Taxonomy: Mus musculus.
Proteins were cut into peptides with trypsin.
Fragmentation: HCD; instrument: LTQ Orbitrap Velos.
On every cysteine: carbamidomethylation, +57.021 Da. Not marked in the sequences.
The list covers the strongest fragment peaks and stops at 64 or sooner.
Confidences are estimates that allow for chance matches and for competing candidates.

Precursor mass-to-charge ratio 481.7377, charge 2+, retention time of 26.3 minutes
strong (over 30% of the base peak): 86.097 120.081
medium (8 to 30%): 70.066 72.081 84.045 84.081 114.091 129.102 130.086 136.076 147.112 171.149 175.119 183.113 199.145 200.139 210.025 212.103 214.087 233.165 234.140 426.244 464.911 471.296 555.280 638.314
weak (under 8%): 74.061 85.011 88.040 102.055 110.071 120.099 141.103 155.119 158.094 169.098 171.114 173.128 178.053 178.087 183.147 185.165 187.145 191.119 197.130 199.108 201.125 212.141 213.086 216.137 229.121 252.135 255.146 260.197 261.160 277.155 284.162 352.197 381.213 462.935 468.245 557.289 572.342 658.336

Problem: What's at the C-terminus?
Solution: Lysine, K.

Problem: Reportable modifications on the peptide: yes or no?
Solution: Yes, it bears oxidation on M3.

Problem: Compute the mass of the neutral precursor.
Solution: 961.461 Da. Working: subtract the proton mass 1.00728 from the m/z, then multiply by 2.

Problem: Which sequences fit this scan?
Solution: LFM(ox)SSFSK [very strong, 99%]

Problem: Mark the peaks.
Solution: 147.112 -> y1; 381.213 -> y3; 468.245 -> y4; 555.280 -> y5; 261.160 -> b2; 129.102 -> y1-H2O; 130.086 -> y1-NH3; 216.137 -> y2-H2O; 638.314 -> y6-CH4SO; 233.165 -> a2; 84.081 -> Imm-K-NH3; 86.097 -> Imm-L/I; 120.081 -> Imm-F

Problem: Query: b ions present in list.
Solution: b2.

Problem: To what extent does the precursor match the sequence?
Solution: That is an error of +3.1 ppm, since the calculated m/z is 481.7362.

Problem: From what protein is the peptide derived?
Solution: 1-phosphatidylinositol 4,5-bisphosphate phosphodiesterase eta-2 (Plch2, A2AP18), residues 656 to 663.

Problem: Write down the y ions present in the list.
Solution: y1, y3, y4 and y5.